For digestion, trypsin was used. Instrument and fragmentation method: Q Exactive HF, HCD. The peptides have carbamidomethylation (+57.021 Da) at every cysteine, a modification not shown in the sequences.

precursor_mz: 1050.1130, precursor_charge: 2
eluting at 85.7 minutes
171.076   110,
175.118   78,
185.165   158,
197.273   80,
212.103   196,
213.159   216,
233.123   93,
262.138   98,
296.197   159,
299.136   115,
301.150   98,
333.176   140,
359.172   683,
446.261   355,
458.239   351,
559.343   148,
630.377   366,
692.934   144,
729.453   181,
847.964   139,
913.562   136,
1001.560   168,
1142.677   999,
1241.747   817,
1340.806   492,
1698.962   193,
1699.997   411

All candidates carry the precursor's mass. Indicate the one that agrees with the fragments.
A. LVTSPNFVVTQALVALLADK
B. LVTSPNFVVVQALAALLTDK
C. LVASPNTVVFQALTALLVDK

A
b and y ions that find a matching peak: 12 for A, 6 for B and 2 for C.

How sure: very high, 99%
Assigned peaks: 1142.68 y11, 1241.75 y12, 359.17 internal PNF, 1340.81 y13, 630.38 y6, 446.26 y4, 458.24 internal PNFV, 213.16 b2, 212.10 internal PN, 1698.96 y16, 729.45 y7, 296.20 b3-H2O, 185.17 a2, 559.34 y5, 333.18 y3, 913.56 y9, 299.14 internal SPN, 262.14 y2, 301.15 internal TQA